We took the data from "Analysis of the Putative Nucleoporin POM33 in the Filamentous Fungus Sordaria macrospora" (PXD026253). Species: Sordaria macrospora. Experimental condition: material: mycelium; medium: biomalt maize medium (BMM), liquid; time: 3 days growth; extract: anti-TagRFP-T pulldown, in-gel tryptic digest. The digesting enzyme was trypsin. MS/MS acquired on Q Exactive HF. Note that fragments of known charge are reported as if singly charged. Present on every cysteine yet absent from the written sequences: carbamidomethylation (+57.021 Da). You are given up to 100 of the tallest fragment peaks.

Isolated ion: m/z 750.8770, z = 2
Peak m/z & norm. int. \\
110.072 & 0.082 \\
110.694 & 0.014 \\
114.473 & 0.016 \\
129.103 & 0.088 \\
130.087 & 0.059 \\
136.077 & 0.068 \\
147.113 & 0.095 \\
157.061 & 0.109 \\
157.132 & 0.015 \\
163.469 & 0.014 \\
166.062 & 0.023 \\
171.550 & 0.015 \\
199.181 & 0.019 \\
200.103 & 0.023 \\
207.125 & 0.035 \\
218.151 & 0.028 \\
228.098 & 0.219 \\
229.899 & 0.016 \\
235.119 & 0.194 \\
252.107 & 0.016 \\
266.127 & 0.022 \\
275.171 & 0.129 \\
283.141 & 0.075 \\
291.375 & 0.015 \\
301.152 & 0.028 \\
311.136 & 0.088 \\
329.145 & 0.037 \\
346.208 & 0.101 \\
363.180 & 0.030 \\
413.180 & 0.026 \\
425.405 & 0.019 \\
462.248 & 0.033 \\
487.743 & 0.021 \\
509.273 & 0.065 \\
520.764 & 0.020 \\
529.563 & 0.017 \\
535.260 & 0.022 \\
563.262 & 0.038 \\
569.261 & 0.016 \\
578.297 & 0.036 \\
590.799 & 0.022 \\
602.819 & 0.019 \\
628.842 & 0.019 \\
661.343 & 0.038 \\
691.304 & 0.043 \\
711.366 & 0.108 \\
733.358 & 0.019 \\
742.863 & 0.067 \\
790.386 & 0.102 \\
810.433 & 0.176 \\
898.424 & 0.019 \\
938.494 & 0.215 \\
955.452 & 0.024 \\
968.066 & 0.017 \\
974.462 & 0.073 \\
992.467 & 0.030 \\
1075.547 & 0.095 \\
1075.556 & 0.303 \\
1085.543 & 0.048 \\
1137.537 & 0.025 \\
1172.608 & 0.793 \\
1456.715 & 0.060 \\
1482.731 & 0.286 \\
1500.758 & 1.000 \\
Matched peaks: 147.113 is y1 +K; 218.151 is y2 +A; 275.171 is y3 +G; 346.208 is y4 +A; 509.273 is y5 +Y; 711.366 is y7 +TT; 810.433 is y8 +V; 938.494 is y9 +Q; 1075.556 is y10 +H; 1172.608 is y11 +P; 157.061 is b1 +[Formyl]-Q; 228.098 is b2 +A; 329.145 is b3 +T; 563.262 is b5 +PH; 790.386 is b7 +QV; 992.467 is b9 +TT; 129.103 is y1-H2O; 130.087 is y1-NH3; 578.297 is y11-NH3++; 311.136 is b3-H2O; 974.462 is b9-H2O; 487.743 is b9-H2O++; 1137.537 is b10-H2O; 200.103 is a2; 301.152 is a3; 535.260 is a5; 207.125 is internal PH-CO; 235.119 is internal PH; 266.127 is internal HQ; 363.180 is internal PHQ; 462.248 is internal PHQV; 110.072 is immonium H; 136.077 is immonium Y
Putative peptide: [Formyl]-QATPHQVTTYAGAK
Estimated confidence: fairly high
Modified residues: formylation on the N-terminus | Elemental formula: C65H101N19O22 | Calculated mass: 1499.7369 Da | Intensity explained: 62% | Cleavages seen: 12 of 13 | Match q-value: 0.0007 | From protein: Linoleate diol synthase (SMACR_09193, A0A8S9A3N1) | Residues: 707-720 | Organism: Sordaria macrospora